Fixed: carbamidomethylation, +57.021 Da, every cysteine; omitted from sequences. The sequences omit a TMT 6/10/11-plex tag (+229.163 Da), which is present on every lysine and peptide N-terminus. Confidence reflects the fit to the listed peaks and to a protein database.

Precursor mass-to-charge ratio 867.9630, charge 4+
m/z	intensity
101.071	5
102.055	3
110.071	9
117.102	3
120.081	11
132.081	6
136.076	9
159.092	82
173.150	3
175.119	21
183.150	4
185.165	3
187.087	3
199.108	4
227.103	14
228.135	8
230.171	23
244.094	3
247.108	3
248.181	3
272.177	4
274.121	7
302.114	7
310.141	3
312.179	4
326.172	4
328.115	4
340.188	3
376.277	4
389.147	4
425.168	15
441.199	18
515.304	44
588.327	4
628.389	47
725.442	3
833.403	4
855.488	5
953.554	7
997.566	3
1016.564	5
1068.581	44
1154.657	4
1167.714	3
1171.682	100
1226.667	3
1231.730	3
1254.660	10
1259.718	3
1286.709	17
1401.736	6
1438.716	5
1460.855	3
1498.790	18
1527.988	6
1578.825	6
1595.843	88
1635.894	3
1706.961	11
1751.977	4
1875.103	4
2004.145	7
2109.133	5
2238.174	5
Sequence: QFEGLADKLSFGLEDEPLETATKEN - 60%
Matched peaks:
ion	m/z
Imm-Q	101.071
Imm-E	102.055
Imm-F	120.081
tag ion	230.171
y2-H2O	244.094
b9	1460.855
b12	1751.977
b15	2109.133
b16	2238.174

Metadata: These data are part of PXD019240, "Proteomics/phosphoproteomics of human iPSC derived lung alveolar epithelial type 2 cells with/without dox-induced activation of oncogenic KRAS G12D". The sample originates from Homo sapiens. Recorded for this sample: strain: iPSC line with NKX2-1 GFP and SFTPC tdTomato reporters; material: iPSC-derived alveolar epithelial type 2 cells; genotype: doxycycline-inducible KRAS G12D in AAVS1; extract: whole proteome; tmt mix: doxycycline vs vehicle. Proteolysis was carried out with trypsin. Acquired on Q Exactive HF-X. Where isotope peaks gave a fragment's charge, it was converted to its singly charged m/z.